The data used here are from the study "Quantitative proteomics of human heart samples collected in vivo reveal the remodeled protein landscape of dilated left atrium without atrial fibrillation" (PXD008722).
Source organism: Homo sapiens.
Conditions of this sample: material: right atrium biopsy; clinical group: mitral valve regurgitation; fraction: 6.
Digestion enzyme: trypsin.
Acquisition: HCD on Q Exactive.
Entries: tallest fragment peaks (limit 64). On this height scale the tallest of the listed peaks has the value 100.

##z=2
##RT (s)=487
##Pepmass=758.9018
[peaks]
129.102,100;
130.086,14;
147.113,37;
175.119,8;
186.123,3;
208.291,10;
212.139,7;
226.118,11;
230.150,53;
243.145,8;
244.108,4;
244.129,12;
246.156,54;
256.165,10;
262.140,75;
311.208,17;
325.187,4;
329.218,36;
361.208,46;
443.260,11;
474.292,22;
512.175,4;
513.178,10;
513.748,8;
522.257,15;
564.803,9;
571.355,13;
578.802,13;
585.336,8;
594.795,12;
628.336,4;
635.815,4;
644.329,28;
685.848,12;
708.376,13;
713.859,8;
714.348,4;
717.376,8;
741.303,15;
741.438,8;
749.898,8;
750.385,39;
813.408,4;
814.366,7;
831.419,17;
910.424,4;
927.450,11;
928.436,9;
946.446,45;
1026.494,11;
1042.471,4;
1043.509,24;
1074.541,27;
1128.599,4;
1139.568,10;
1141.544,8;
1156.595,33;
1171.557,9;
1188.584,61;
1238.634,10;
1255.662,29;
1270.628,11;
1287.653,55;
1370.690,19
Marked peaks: 129.10 [y1-H2O], 130.09 [y1-NH3], 147.11 [y1], 212.14 [b2-H2O], 230.15 [b2], 243.15 [int. NK], 244.13 [y2-H2O], 262.14 [y2], 311.21 [b3-H2O], 329.22 [b3], 361.21 [y3], 443.26 [b4], 474.29 [y4], 513.75 [b9-NH3++], 522.26 [b9++], 571.36 [b5], 578.80 [b10++], 594.80 [y10++], 628.34 [b11++], 635.82 [y11-NH3++], 644.33 [y11++], 685.85 [b12++], 708.38 [y12++], 717.38 [y6], 749.90 [p-H2O++], 750.39 [p-NH3++], 813.41 [y7-H2O], 831.42 [y7], 928.44 [y8-H2O], 946.45 [y8], 1043.51 [b9], 1074.54 [y9], 1128.60 [a10], 1139.57 [b10-NH3], 1156.60 [b10], 1171.56 [y10-NH3], 1188.58 [y10], 1238.63 [b11-NH3], 1255.66 [b11], 1270.63 [y11-NH3], 1287.65 [y11], 1370.69 [b12]
Best candidate: TKVNKDNNEIVDK 0.99
Theoretical neutral mass: 1515.7893 Da
Precursor mass error: -0.2 ppm
Matched intensity: 82%
Neutral mass: 1515.789 Da
Residues whose order the peaks leave open: N8-E9